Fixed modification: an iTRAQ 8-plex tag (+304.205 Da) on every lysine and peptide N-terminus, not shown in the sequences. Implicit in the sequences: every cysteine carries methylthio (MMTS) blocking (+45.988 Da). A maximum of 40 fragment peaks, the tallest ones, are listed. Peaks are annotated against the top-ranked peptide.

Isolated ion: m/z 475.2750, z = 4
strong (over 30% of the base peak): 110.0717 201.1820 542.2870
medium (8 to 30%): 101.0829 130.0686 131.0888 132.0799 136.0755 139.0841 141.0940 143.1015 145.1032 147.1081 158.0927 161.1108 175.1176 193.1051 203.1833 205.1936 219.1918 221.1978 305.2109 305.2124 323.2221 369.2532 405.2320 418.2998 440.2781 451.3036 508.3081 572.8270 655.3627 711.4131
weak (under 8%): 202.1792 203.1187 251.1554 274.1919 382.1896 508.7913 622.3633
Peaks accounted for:
175.1176 → y_1 +R
274.1919 → y_2 +V
405.2320 → y_3 +M
203.1187 → y_3^2+
542.2870 → y_4 +H
655.3627 → y_5 +L
369.2532 → b_1^2+ +K
508.3081 → b_3^2+ +YD
572.8270 → b_4^2+ +E
622.3633 → b_5^2+ +V
158.0927 → y_1-NH3
382.1896 → internal LHM
110.0717 → imm. H
136.0755 → imm. Y
305.2124 → tag ion
Putative IDs:
1. KYDEVLHMVR	99%
Molecular formula: C71[13C]14H140N22[15N]2O22S; Theoretical neutral mass: 1897.0705 Da; Share of listed intensity explained: 49%; Bonds covered: 8 of 9; Protein: Coatomer subunit alpha (COPA, P53621); Protein positions: 607-616; Taxon: Homo sapiens; Residues whose order the peaks leave open: Y2-D3

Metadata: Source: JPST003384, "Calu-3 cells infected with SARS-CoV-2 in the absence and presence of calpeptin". The sample material stems from Homo sapiens. The sample: strain: Calu-3; material: cells. Digest: trypsin. Acquisition was done on TripleTOF 5600.